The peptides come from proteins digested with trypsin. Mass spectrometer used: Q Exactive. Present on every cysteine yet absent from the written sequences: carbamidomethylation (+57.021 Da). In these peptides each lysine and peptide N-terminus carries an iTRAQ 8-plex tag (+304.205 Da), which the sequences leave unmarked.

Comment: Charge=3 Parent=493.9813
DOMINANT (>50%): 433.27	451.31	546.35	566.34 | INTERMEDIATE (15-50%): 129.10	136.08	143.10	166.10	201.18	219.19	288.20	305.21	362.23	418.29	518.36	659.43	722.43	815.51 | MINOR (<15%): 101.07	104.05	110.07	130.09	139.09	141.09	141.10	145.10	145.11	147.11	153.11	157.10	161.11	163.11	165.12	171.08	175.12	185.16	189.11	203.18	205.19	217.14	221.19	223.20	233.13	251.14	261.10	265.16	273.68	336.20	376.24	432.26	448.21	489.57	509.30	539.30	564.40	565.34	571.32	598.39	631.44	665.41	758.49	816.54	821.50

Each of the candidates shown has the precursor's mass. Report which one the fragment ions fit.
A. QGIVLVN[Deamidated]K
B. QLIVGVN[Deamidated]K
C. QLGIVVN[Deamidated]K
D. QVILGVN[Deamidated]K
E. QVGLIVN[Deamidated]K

Best fit: B
Matched fragment ions of the b and y series: 5 for A, 10 for B, 6 for C, 7 for D and 5 for E.

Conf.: 0.99
Fragment ions: 101.07: Q immonium | 129.10: VG-CO internal | 157.10: VG internal | 305.21: tag ion | 433.27: b1 | 451.31: y1 | 518.36: a2 | 546.35: b2 | 566.34: y2 | 631.44: a3 | 659.43: b3 | 665.41: y3 | 722.43: y4 | 758.49: b4 | 815.51: b5 | 821.50: y5